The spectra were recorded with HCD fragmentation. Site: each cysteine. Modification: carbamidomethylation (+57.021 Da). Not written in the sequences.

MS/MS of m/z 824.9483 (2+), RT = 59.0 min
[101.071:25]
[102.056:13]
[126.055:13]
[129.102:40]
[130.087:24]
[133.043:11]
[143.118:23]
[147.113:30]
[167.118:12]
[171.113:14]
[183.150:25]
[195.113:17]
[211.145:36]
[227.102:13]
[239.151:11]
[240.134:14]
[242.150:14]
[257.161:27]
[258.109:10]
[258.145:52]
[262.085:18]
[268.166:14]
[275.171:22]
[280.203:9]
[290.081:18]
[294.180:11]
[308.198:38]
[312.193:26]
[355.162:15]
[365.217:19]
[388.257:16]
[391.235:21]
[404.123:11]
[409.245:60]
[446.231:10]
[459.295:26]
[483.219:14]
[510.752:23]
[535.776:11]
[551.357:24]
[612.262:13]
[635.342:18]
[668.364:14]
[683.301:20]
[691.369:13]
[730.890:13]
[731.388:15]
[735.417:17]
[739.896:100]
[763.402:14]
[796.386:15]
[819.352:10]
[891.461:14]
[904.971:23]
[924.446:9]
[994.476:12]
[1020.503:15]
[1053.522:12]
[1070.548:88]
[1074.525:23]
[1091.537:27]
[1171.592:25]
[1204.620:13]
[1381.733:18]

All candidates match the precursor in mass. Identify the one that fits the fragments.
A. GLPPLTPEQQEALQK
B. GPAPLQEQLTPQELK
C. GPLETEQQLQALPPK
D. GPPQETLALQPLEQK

A, peptide GLPPLTPEQQEALQK.

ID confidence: 0.99
Fragment ions: 147.113 = y1, 275.171 = y2, 388.257 = y3, 459.295 = y4, 1070.548 = y9, 535.776 = y9++, 1171.592 = y10, 1381.733 = y12, 691.369 = y12++, 739.896 = y13++, 171.113 = b2, 268.166 = b3, 365.217 = b4, 129.102 = y1-H2O, 130.087 = y1-NH3, 257.161 = y2-H2O, 258.145 = y2-NH3, 1053.522 = y9-NH3, 730.890 = y13-H2O++, 731.388 = y13-NH3++, 143.118 = a2, 294.180 = internal-PLT-H2O, 308.198 = internal-LPP, 312.193 = internal-PLT, 355.162 = internal-PEQ, 409.245 = internal-PPLT, 483.219 = internal-PEQQ, 612.262 = internal-PEQQE, 635.342 = internal-PPLTPE, 683.301 = internal-PEQQEA, 101.071 = Imm-Q, 102.056 = Imm-E